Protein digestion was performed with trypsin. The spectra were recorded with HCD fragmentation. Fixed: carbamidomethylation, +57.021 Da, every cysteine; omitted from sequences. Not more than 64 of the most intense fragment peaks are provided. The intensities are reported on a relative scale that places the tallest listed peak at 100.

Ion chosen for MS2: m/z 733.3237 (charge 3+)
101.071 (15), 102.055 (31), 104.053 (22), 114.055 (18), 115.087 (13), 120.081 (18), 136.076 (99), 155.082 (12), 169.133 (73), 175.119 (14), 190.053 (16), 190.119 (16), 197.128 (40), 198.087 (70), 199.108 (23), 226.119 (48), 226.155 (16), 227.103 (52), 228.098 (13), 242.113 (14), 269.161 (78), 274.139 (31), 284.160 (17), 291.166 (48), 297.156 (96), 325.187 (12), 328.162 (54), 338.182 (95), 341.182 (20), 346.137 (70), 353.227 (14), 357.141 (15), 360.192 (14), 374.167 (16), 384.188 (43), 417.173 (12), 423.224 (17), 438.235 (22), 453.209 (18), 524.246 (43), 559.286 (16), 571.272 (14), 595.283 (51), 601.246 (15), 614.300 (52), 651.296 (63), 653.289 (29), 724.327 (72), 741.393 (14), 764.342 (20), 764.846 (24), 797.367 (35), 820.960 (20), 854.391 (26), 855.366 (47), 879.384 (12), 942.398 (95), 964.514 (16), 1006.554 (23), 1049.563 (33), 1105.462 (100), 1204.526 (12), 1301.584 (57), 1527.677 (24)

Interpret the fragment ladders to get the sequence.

Precursor m/z 733.3237, charge 3+, neutral mass 2196.949 Da.

Here is the y series, read from the C-terminus and starting from water plus a proton (19.018):
y1 175.119: +156.101 = R
y2 338.182: +163.063 = Y
y3 453.209: +115.027 = D
y4 524.246: +71.037 = A
y5 595.283: +71.037 = A
y6 724.327: +129.044 = E
y7 855.366: +131.039 = M
y8 942.398: +87.032 = S
y9 1105.462: +163.064 = Y
y10 1204.526: +99.064 = V
y11 1301.584: +97.058 = P
y13 1527.677: +226.093 = possibly E + P (order not shown)
Intact peptide (MH+) less the final y ion: 670.28 = residues left unassigned

Take a proton (1.007) as the start and read the b series from the N-terminus:
b? 198.087: +197.080 = residues left unassigned
b? 297.156: +99.069 = V
b? 384.188: +87.032 = S

Across the two ladders, b 384.188 to the complement of y 1527.677: 287.10 = residues left unassigned

That gives [197.080 Da]VS[287.10 Da][226.093 Da]PVYSMEAADYR; these steps do not settle the rest.

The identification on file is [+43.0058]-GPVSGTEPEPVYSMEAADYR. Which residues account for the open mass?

197.080 Da is [+43.0058]-GP, whose residues add up to 197.080.
287.10 Da is GTE, whose residues add up to 287.112.
226.093 Da is PE, whose residues add up to 226.095.
The peptide's calculated mass is 2196.963 Da.

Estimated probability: 0.90
Peak annotations: 175.119 y1; 338.182 y2; 453.209 y3; 524.246 y4; 595.283 y5; 724.327 y6; 855.366 y7; 942.398 y8; 1105.462 y9; 1204.526 y10; 1301.584 y11; 651.296 y11^2; 1527.677 y13; 764.342 y13^2; 879.384 y15^2; 198.087 b2; 297.156 b3; 384.188 b4; 653.289 b7-H2O; 269.161 a3; 169.133 internal-PV-CO; 197.128 internal-PV; 199.108 internal-EP-CO; 227.103 internal-EP; 284.160 internal-PVS; 341.182 internal-PVSG; 360.192 internal-PVY; 423.224 internal-PEPV; 571.272 internal-PVSGTE; 102.055 immonium E; 104.053 immonium M; 136.076 immonium Y; 764.846 y13^2 M+1